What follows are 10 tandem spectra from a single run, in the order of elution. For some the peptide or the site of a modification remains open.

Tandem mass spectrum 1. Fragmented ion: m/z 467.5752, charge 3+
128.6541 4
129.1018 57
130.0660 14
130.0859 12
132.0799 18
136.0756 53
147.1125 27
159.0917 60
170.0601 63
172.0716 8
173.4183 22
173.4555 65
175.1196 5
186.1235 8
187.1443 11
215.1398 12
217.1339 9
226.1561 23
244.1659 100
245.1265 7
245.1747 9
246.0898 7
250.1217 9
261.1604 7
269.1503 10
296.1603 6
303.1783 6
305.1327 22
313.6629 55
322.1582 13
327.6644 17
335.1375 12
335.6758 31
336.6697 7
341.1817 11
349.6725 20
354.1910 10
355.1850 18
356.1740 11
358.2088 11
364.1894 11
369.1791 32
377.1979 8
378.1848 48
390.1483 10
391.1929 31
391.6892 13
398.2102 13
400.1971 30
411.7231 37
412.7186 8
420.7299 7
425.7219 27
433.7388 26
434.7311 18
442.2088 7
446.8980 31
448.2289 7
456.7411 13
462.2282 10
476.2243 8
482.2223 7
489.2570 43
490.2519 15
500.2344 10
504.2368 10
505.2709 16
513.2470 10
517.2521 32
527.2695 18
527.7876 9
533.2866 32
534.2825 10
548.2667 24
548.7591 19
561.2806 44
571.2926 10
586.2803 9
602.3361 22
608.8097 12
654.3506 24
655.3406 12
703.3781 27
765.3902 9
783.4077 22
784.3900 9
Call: [+26.0157]-TRNYHTLMNPK - 60%
Matched peaks:
147.1125	y1+
244.1659	y2+
358.2088	y3+
489.2570	y4+
245.1265	y4++
602.3361	y5+
703.3781	y6+
420.7299	y7++
398.2102	b3+
561.2806	b4+
349.6725	b5++
400.1971	b6++
456.7411	b7++
129.1018	y1-H2O+
130.0859	y1-NH3+
226.1561	y2-H2O+
341.1817	y3-NH3+
411.7231	y7-H2O++
391.1929	b6-H2O++
391.6892	b6-NH3++
448.2289	b7-NH3++
513.2470	b8-H2O++
533.2866	a4+
136.0756	Y immonium

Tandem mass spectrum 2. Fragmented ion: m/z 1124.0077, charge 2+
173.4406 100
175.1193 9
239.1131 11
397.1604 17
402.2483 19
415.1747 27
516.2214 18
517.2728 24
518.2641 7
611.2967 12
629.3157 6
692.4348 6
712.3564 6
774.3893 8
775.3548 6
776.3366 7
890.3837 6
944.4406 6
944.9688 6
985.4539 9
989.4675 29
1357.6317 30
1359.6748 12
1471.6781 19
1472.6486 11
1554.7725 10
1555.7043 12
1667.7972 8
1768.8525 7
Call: NYHTLM[+15.9949]NPK[+27.9949]DSQAADDQVR - 90%
Molecular formula: C92H143N29O35S
Calculated mass: 2246.0022 Da
Bonds covered: 11 of 18
Matched peaks:
175.1193	y1+
402.2483	y3+
517.2728	y4+
774.3893	y7+
989.4675	y9+
1357.6317	y12+
1471.6781	y13+
985.4539	y17++
415.1747	b3+
516.2214	b4+
629.3157	b5+
776.3366	b6+
890.3837	b7+
1667.7972	y15-CH4SO+
1768.8525	y16-CH4SO+
397.1604	b3-H2O+
611.2967	b5-H2O+
239.1131	int(HT)

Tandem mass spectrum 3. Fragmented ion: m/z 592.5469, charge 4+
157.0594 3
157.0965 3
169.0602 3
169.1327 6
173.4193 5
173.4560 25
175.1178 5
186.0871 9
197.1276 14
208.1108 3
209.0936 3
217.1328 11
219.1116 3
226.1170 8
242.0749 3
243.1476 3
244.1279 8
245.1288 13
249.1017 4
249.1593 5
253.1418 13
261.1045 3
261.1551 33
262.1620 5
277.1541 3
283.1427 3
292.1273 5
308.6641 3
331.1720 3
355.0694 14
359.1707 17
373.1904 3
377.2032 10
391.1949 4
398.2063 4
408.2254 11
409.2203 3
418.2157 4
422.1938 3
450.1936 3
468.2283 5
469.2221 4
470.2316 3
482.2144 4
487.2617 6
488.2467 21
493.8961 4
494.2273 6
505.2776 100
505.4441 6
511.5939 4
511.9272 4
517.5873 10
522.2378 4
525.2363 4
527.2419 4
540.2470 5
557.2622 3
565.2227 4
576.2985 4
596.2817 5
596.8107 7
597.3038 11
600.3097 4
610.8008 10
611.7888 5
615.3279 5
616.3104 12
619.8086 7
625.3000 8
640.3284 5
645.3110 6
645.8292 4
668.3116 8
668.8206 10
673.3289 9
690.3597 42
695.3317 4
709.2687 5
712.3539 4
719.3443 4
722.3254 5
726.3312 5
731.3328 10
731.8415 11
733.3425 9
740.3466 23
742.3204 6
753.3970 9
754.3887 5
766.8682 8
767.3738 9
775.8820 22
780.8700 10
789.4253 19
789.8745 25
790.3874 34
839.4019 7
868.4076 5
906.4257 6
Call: [+43.0058]-LGYQHKWAGHNSGVVGQPFNK - 40%
Matched peaks:
261.1551	y2+
408.2254	y3+
505.2776	y4+
253.1418	y4++
690.3597	y6+
789.4253	y7+
157.0965	b1+
668.3116	b11++
740.3466	b13++
493.8961	b13+++
789.8745	b14++
839.4019	b15++
244.1279	y2-NH3+
391.1949	y3-NH3+
487.2617	y4-H2O+
488.2467	y4-NH3+
616.3104	y5-NH3+
308.6641	y5-NH3++
673.3289	y6-NH3+
790.3874	y15-H2O++
359.1707	b3-H2O+
470.2316	b7-NH3++
731.3328	b13-H2O++
731.8415	b13-NH3++
780.8700	b14-H2O++
186.0871	int(GQ)
217.1328	int(PF-CO)
226.1170	int(QP)
245.1288	int(PF)
292.1273	int(YQ)
494.2273	b13+++ isotope

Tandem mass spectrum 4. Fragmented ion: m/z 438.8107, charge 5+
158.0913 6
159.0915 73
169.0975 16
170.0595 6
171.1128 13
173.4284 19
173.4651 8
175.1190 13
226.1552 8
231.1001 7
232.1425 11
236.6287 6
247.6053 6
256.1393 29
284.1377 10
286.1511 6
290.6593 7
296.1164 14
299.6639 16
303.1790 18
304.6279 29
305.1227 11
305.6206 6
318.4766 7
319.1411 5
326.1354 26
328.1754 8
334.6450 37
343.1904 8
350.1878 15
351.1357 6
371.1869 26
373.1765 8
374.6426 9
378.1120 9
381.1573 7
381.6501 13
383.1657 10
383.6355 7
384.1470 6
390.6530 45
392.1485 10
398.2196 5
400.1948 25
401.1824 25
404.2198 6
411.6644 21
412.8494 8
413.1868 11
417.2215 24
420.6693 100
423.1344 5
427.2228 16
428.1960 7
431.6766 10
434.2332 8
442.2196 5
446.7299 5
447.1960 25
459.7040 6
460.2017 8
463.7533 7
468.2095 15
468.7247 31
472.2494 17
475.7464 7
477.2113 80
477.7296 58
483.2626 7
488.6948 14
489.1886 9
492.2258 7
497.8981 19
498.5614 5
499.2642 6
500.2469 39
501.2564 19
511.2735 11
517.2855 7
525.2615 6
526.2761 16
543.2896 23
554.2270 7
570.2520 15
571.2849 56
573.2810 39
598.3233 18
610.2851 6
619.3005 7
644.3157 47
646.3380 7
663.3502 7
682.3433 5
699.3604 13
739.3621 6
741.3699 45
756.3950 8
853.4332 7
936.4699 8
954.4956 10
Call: no reliable match

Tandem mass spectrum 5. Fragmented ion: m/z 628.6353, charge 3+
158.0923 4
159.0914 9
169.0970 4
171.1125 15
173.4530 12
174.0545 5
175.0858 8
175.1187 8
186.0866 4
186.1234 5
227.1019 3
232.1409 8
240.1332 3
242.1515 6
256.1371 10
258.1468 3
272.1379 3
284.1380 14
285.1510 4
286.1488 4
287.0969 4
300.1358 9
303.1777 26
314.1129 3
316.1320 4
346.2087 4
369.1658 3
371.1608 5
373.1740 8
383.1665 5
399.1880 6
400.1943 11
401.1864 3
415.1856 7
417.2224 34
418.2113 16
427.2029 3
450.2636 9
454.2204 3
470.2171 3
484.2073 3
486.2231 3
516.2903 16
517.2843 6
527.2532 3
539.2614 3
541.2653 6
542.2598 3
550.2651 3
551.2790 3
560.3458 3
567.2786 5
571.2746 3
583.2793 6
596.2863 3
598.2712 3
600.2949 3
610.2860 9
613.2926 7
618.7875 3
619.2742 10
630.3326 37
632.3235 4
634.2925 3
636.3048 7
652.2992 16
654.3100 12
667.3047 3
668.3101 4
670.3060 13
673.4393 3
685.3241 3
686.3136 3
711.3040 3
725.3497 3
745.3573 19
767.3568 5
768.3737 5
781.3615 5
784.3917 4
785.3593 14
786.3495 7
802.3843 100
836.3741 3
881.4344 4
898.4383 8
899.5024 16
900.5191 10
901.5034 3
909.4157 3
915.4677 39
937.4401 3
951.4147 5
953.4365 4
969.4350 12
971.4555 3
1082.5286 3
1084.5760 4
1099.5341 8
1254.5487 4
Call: unknown

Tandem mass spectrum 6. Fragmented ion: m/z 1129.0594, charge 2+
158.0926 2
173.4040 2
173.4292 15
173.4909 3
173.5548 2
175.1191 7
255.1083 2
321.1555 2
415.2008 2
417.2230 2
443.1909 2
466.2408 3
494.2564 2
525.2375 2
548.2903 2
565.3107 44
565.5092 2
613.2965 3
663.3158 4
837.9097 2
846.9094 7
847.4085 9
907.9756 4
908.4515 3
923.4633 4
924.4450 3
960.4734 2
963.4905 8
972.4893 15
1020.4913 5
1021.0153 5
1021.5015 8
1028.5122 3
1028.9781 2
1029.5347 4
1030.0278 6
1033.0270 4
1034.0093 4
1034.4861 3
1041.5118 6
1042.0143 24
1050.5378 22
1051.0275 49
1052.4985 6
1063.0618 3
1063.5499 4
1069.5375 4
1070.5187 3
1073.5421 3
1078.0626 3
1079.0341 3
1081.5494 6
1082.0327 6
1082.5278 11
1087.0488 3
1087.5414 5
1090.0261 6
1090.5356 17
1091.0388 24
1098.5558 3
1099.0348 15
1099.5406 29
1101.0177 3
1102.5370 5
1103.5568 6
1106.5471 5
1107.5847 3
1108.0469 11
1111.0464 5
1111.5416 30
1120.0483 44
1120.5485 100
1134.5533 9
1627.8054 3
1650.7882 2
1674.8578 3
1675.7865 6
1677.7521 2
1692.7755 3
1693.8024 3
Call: [+42.0106]-DREVAPAWRPNGSVDVQYR - 75%
Matched peaks:
175.1191	y1+
466.2408	y3+
565.3107	y4+
923.4633	y8+
1134.5533	y10+
907.9756	y16++
972.4893	y17++
1050.5378	y18++
443.1909	b3+
613.2965	b5+
846.9094	b15++
960.4734	b17++
1042.0143	b18++
158.0926	y1-NH3+
321.1555	y2-NH3+
548.2903	y4-NH3+
663.3158	y5-NH3+
1020.4913	y9-NH3+
1627.8054	y14-NH3+
963.4905	y17-H2O++
525.2375	b4-NH3+
1106.5471	b9-NH3+
1675.7865	b15-NH3+
837.9097	b15-H2O++
415.2008	a3+
1120.0483	p-H2O++
1120.5485	p-NH3++
847.4085	b15++ isotope

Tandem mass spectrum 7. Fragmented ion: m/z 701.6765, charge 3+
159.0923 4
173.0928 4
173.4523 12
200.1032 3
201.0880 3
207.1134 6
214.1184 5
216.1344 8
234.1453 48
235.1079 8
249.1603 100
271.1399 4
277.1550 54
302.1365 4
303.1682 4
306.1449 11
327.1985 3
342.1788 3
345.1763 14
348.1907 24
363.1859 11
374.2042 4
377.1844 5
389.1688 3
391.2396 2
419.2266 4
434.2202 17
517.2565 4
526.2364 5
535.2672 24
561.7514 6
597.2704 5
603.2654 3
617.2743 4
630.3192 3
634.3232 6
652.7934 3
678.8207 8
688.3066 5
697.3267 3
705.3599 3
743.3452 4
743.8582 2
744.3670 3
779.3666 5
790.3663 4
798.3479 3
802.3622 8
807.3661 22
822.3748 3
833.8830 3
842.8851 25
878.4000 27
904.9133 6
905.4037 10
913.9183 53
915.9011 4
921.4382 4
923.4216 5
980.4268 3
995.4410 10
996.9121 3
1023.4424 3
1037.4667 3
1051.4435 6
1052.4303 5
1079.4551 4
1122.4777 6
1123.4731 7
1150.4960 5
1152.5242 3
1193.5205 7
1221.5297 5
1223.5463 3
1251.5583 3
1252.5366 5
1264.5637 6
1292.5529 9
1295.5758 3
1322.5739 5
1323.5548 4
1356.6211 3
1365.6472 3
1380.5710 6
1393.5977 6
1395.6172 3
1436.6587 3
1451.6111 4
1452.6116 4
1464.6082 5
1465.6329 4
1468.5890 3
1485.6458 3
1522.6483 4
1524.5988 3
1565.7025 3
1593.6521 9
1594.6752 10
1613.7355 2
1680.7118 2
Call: LYAAAGAEYRNW[+31.9898]AVTAESK - 85%
Molecular formula: C93H139N25O31
Calculated mass: 2102.0069 Da
Bonds covered: 15 of 18
Matched peaks:
234.1453	y2+
363.1859	y3+
434.2202	y4+
535.2672	y5+
634.3232	y6+
705.3599	y7+
923.4216	y8+
1037.4667	y9+
1356.6211	y11+
678.8207	y11++
743.3452	y12++
1613.7355	y14+
807.3661	y14++
842.8851	y15++
878.4000	y16++
913.9183	y17++
995.4410	y18++
277.1550	b2+
348.1907	b3+
419.2266	b4+
216.1344	y2-H2O+
345.1763	y3-H2O+
173.0928	y3-H2O++
517.2565	y5-H2O+
833.8830	y15-H2O++
904.9133	y17-H2O++
905.4037	y17-NH3++
249.1603	a2+
200.1032	int(AAG)
214.1184	int(AAA)
235.1079	int(YA)
271.1399	int(AAAG)
159.0923	W immonium

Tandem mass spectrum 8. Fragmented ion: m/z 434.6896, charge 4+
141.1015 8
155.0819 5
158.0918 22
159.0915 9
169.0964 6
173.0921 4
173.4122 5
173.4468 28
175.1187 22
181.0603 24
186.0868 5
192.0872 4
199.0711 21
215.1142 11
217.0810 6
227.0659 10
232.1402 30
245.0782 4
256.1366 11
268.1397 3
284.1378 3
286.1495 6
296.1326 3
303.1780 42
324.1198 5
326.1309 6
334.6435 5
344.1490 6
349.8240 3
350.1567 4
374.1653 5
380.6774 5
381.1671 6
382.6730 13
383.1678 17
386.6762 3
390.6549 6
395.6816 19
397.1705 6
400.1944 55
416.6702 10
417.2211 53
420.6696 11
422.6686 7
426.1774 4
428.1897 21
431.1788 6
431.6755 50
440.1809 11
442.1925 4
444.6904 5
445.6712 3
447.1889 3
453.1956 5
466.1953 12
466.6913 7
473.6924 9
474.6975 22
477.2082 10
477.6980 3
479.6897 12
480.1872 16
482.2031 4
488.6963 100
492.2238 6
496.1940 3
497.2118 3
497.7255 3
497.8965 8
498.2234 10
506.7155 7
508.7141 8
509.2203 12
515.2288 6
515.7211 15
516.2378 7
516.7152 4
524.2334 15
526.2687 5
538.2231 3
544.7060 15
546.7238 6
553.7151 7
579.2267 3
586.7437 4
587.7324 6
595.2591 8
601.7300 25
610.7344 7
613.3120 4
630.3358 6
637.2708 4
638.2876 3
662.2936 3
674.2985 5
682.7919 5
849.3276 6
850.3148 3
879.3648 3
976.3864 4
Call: EDPASPWLGDNVNAGR and a calcium ion in place of two protons (+37.947 Da), position not fixed by the fragments - 90%
Matched peaks:
175.1187	y1+
232.1402	y2+
303.1780	y3+
417.2211	y4+
630.3358	y6+
420.6696	y8++
477.2082	y9++
662.2936	y12++
245.0782	b2+
158.0918	y1-NH3+
215.1142	y2-NH3+
286.1495	y3-NH3+
400.1944	y4-NH3+
613.3120	y6-NH3+
227.0659	b2-H2O+
324.1198	b3-H2O+
217.0810	a2+
159.0915	W immonium

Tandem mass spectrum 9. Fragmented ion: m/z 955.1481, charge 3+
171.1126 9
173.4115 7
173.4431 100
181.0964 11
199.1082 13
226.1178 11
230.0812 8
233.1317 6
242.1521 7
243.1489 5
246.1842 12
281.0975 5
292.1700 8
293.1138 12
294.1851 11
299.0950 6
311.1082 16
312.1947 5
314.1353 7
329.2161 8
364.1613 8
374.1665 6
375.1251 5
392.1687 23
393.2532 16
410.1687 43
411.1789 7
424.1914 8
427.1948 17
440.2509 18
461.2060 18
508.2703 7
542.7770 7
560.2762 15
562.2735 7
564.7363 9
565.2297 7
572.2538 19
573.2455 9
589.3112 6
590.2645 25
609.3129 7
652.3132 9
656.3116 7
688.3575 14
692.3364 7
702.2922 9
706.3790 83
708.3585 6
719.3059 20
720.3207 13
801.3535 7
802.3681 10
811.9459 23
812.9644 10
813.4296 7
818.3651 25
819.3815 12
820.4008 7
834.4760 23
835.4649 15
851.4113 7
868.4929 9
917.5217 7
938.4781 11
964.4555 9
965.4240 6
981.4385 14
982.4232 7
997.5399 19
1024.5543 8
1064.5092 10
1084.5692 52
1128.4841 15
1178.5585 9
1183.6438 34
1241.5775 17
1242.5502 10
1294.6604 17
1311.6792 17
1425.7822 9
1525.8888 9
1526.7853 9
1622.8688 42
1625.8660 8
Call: D[-18.0106]SNKYEVYM[+15.9949]LPTLQVSYKPTDFVK - 70% or DS[-18.0106]NKYEVYM[+15.9949]LPTLQVSYKPTDFVK - 15%
Localization is not certain.
Matched peaks for the first candidate:
246.1842	y2+
393.2532	y3+
508.2703	y4+
609.3129	y5+
706.3790	y6+
834.4760	y7+
997.5399	y8+
1084.5692	y9+
542.7770	y9++
1183.6438	y10+
1311.6792	y11+
1622.8688	y14+
811.9459	y14++
868.4929	y15++
299.0950	b3+
427.1948	b4+
590.2645	b5+
719.3059	b6+
818.3651	b7+
981.4385	b8+
1128.4841	b9+
564.7363	b9++
720.3207	b12++
1178.5585	b20++
688.3575	y6-H2O+
1294.6604	y11-NH3+
410.1687	b4-NH3+
572.2538	b5-H2O+
801.3535	b7-NH3+
171.1126	int(PT-CO)
181.0964	int(PT-H2O)
199.1082	int(PT)
242.1521	int(LQ)
293.1138	int(YE)
311.1082	int(YM[+15.9949])
312.1947	int(LPT)
314.1353	int(PTD)
424.1914	int(YM[+15.9949]L)
440.2509	int(PTLQ)
461.2060	int(PTDF)
560.2762	int(PTDFV)

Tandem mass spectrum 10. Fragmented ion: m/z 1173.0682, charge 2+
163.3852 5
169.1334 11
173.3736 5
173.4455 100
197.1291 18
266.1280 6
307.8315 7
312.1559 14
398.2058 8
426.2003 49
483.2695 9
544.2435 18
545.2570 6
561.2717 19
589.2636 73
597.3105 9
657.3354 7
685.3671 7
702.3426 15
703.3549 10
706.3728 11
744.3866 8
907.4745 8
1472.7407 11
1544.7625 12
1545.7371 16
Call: [+26.0157]-VADNYLVSTTANYYFNHQAK - 40%
Matched peaks:
483.2695	y4+
597.3105	y5+
744.3866	y6+
197.1291	b2+
312.1559	b3+
426.2003	b4+
589.2636	b5+
702.3426	b6+
169.1334	a2+
398.2058	a4+
561.2717	a5+
266.1280	int(HQ)

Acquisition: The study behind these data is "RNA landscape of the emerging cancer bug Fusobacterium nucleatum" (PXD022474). Sampled organism(s): Fusobacterium nucleatum subsp. nucleatum ATCC 23726. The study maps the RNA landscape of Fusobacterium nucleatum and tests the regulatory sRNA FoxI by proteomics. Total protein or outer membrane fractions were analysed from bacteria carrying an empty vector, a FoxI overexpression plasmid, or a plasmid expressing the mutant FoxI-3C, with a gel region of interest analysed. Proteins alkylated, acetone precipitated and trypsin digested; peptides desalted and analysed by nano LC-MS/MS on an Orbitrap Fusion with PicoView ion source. Proteolytic enzyme: trypsin. Precursors were fragmented using HCD; instrument: Orbitrap Fusion.